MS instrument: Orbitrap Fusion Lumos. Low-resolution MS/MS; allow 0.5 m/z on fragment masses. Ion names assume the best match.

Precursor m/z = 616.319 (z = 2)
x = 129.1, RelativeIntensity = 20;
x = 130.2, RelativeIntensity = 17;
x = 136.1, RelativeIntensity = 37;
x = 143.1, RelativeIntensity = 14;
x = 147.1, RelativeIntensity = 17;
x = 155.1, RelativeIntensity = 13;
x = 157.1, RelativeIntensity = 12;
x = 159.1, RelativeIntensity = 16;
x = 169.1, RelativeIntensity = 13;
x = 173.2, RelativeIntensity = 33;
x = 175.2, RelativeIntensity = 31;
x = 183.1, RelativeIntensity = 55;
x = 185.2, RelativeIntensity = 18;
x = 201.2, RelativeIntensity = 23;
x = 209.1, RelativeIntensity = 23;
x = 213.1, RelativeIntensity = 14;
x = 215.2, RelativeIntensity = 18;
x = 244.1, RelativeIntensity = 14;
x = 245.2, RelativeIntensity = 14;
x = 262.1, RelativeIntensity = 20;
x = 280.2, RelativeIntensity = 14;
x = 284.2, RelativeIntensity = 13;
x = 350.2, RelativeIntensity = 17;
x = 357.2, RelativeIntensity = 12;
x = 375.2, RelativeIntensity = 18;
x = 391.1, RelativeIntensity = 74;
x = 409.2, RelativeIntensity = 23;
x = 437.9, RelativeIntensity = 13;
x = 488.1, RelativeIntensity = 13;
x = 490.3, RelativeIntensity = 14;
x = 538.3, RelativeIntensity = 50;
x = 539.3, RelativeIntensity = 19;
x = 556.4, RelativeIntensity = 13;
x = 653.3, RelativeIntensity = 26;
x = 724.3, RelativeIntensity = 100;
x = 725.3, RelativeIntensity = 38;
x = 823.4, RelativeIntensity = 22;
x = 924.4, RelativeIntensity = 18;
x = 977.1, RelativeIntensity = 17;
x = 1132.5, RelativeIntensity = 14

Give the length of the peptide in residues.
A total of 11 residues.

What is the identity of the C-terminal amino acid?
Arginine (R).

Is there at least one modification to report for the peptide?
Yes. To be listed: ammonia loss on the N-terminus.

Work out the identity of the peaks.
175.2 -> y(1)+ | 262.1 -> y(2)+ | 375.2 -> y(3)+ | 538.3 -> y(4)+ | 653.3 -> y(5)+ | 724.3 -> y(6)+ | 823.4 -> y(7)+ | 924.4 -> y(8)+ | 209.1 -> b(2)+ | 409.2 -> b(4)+ | 157.1 -> y(1)-H2O+ | 244.1 -> y(2)-H2O+ | 245.2 -> y(2)-NH3+ | 357.2 -> y(3)-H2O+ | 391.1 -> b(4)-H2O+ | 490.3 -> b(5)-H2O+ | 280.2 -> a(3)+ | 136.1 -> immonium Y | 539.3 -> y(4)+ iso1 | 725.3 -> y(6)+ iso1

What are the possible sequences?
(-17.03)-QPVTVADYISR
Est. probability: 99%

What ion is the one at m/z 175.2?
The ion y(1)+ accounts for m/z 175.2: the last residue (R), charge 1+.

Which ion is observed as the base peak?
What appears at m/z 724.3 is y(6)+, namely the last 6 residues (ADYISR), charge 1+.

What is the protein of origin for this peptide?
RNA-binding protein FXR1 (Fxr1, Q61584), residues 589 to 599 (other genes whose proteins hold it: 1).